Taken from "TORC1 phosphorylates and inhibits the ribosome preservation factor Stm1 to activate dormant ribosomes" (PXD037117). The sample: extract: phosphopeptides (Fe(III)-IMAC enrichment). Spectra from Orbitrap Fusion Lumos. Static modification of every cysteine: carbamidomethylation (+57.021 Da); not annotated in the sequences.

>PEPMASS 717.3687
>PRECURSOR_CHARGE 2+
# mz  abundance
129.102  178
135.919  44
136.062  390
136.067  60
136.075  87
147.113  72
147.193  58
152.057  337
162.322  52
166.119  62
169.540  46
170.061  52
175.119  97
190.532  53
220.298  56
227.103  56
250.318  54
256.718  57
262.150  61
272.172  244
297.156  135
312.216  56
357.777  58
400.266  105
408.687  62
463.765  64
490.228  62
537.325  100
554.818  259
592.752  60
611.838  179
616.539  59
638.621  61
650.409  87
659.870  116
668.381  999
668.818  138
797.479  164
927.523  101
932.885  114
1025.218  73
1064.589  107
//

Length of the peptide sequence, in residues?
It has 11 residues.

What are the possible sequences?
LNS[+79.9663]LEFLHKPR - 99%

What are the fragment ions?
175.119,y1
272.172,y2
297.156,b3-H3PO4
400.266,y3
463.765,y7^2
537.325,y4
554.818,y9-H3PO4^2
611.838,y10-H3PO4^2
650.409,y5
668.381,parent-H3PO4^2
797.479,y6
1064.589,b9-H3PO4

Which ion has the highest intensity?
What appears at m/z 668.381 is parent-H3PO4^2, namely the whole peptide after loss of phosphoric acid.

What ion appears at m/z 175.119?
You are looking at y1 at m/z 175.119, which corresponds to the last residue (R), charge 1+.

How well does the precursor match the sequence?
The calculated m/z is 717.3687, so the error is 0.0 ppm.

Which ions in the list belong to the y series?
y1, y2, y3, y4, y5, y6 and y7.